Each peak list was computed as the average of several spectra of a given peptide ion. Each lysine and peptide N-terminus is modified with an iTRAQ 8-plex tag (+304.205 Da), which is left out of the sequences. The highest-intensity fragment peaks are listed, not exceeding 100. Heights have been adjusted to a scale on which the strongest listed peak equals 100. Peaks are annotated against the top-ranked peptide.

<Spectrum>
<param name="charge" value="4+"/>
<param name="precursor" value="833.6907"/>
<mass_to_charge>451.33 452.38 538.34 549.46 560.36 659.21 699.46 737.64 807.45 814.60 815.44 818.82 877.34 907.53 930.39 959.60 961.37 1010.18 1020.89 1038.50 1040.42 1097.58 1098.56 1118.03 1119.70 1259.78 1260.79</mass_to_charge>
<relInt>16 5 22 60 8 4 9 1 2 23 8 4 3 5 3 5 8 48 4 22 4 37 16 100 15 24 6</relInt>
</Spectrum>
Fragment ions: y1 +K = 451.33, y2 +S = 538.34, y4 +FE = 814.60, y6 +PW = 1097.58, y6^2+ = 549.46, b3 +WKD = 1038.50, b6^2+ +LVF = 699.46, b13^2+ = 1118.03, b15^2+ +PW = 1259.78, y1 M+1 = 452.38, y4 M+1 = 815.44, y6 M+1 = 1098.56
Best hit: WKDLVFFQNGMMEPWFESK, very likely, 90%
Mods: only the fixed ones; Elemental formula: C136[13C]21H231N34[15N]3O38S2; Monoisotopic mass: 3330.7338 Da; Intensity explained: 74%; Residues the ladder does not order: W1-D3, L4-F6, F7-E13, P14-W15, F16-E17

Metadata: The sample originates from Arabidopsis thaliana. Note that fragmentation was by CID. Fragments were measured at unit resolution, so match them within 0.5 m/z.